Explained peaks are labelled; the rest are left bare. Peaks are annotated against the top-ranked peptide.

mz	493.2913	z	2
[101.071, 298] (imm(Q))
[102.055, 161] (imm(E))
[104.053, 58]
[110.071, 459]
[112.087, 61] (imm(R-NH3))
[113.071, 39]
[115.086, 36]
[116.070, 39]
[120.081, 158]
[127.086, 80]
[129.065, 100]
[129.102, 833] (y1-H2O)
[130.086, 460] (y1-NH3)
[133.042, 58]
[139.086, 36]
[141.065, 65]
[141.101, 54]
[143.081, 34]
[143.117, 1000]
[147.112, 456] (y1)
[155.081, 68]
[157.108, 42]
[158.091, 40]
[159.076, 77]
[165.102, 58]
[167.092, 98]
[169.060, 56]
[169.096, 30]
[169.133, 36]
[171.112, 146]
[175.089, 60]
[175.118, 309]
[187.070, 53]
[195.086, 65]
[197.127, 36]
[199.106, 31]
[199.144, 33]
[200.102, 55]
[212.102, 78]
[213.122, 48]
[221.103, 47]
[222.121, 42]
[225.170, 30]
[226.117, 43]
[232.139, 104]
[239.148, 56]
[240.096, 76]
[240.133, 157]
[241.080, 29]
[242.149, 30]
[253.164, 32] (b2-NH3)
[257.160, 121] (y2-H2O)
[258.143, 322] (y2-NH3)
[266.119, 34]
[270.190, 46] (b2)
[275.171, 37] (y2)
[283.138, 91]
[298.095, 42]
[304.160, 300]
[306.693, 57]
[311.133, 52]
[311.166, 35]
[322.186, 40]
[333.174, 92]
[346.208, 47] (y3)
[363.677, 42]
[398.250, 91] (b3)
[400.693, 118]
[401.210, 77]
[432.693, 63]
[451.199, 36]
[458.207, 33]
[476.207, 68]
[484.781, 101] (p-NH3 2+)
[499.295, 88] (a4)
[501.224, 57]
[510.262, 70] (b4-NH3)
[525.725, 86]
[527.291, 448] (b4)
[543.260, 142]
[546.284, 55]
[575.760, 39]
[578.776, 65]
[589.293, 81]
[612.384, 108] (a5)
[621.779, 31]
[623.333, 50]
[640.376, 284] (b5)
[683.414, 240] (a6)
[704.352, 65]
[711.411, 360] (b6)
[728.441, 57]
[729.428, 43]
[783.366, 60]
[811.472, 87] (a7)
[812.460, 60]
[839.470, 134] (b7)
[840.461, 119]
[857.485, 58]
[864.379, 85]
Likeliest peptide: RLQEIAQK
Estimated confidence: almost certain, 99%
Formula: C42H76N14O13
Mass error: -3.6 ppm
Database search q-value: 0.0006
Protein: Ribonucleases P/MRP protein subunit POP1 (POP1, Q99575)
Residues: 154-161
Protein's organism: Homo sapiens
Measured neutral mass: 984.568 Da
Order not fixed by the main ion series: R1-L2

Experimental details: Protease used: trypsin. Instrument: Q Exactive HF; fragmentation: HCD.